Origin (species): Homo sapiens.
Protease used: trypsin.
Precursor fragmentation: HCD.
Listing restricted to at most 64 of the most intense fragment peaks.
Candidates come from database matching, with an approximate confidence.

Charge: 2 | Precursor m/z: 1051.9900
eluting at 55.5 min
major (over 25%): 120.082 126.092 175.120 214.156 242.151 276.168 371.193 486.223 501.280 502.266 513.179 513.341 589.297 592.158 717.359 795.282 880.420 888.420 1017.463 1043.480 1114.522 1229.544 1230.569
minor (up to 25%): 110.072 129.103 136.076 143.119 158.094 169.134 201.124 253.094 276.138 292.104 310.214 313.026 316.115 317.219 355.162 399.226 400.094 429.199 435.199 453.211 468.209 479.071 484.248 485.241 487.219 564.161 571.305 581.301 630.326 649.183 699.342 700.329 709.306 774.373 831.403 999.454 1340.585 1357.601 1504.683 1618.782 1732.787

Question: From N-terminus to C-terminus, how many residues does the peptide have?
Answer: It contains 17 residues.

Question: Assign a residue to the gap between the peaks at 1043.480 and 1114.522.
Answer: The gap is 71.042, which matches alanine (A), residue mass 71.037.

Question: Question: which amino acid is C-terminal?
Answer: Arginine, R.

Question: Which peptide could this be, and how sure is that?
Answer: (+42.01)-KAEDLFQDAYYQSPETR
Reliability: 99%

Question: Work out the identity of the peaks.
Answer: 589.297 y5+, 502.266 y4+, 880.420 y7+, 276.168 y2+, 1114.522 y9+, 1043.480 y8+, 717.359 y6+, 214.156 a2+, 1229.544 y10+, 242.151 b2+, 486.223 b4+, 371.193 b3+, 175.120 y1+, 120.082 immonium F, 1504.683 y12+, 1357.601 y11+, 316.115 AED internal, 485.241 y4-NH3+, 700.329 y6-NH3+, 1340.585 y11-NH3+, 581.301 b5-H2O+, 484.248 y4-H2O+, 143.119 a1+, 468.209 b4-H2O+, 699.342 y6-H2O+, 276.138 FQ internal, 136.076 immonium Y, 1732.787 y14+, 429.199 AEDL internal, 158.094 y1-NH3+

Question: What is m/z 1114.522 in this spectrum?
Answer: The peak at m/z 1114.522 is the ion y9+, which here means the last 9 residues (AYYQSPETR), charge 1+.

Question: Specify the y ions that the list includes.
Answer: y1, y2, y4, y5, y6, y7, y8, y9, y10, y11, y12 and y14.

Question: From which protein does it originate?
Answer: Probable bifunctional dTTP/UTP pyrophosphatase/methyltransferase protein (ASMTL, O95671), residues 409 to 425.

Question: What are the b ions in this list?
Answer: b2, b3 and b4.